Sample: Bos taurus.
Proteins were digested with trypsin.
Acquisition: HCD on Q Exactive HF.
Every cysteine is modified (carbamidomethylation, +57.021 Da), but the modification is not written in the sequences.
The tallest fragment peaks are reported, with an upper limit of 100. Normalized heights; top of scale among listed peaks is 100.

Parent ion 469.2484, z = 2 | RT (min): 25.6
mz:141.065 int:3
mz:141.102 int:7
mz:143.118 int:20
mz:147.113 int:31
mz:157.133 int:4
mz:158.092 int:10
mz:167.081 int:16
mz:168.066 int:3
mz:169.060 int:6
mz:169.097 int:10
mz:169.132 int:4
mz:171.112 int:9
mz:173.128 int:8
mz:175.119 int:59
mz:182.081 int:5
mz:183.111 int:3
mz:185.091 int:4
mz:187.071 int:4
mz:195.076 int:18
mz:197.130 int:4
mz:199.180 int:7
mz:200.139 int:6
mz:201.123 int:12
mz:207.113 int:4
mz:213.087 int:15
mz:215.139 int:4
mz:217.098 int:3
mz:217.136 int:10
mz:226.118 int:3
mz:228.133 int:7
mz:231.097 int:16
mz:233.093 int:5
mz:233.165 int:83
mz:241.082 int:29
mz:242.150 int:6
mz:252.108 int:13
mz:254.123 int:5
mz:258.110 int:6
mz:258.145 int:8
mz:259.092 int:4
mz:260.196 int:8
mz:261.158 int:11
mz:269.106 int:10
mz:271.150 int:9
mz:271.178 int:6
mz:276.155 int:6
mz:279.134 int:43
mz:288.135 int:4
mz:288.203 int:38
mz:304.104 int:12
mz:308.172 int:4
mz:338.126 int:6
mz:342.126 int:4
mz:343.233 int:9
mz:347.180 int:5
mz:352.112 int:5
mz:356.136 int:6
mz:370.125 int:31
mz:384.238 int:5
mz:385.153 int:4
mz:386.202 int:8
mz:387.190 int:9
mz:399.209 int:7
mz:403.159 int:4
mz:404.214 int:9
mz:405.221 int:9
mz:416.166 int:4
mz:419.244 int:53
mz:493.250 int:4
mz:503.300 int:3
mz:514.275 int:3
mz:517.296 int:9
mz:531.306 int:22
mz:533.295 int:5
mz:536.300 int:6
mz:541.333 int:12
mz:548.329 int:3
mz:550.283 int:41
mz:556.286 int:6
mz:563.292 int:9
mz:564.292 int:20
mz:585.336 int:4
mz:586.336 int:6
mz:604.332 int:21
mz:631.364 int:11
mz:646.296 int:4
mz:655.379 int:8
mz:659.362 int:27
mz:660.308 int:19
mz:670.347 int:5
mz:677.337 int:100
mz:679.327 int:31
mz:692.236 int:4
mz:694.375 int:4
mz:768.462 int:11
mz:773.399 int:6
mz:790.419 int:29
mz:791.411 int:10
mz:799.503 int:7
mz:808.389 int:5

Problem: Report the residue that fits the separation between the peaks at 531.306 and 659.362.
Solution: They sit 128.056 apart, and that matches glutamine (Q) (residue mass 128.059).

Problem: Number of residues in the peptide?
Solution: Residue count: 7.

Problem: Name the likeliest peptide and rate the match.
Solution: FLNRQPY
Confidence: very strong, 99%

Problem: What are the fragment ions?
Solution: y1 (182.081); y2 (279.134); y4 (563.292); y5 (677.337); y6 (790.419); b2 (261.158); b4 (531.306); b5 (659.362); y5-NH3 (660.308); y6-NH3 (773.399); b4-NH3 (514.275); a2 (233.165); a5 (631.364); int(LNR) (384.238); int(NRQ) (399.209)

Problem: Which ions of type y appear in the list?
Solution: y1, y2, y4, y5 and y6.

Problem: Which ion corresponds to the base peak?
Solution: m/z 677.337, ion y5, the last 5 residues (NRQPY), charge 1+.

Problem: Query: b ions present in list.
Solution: b2, b4 and b5.

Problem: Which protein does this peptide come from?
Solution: Lysosomal protective protein (CTSA, Q3MI05), residues 473 to 479; it is shared, with other genes numbering 2.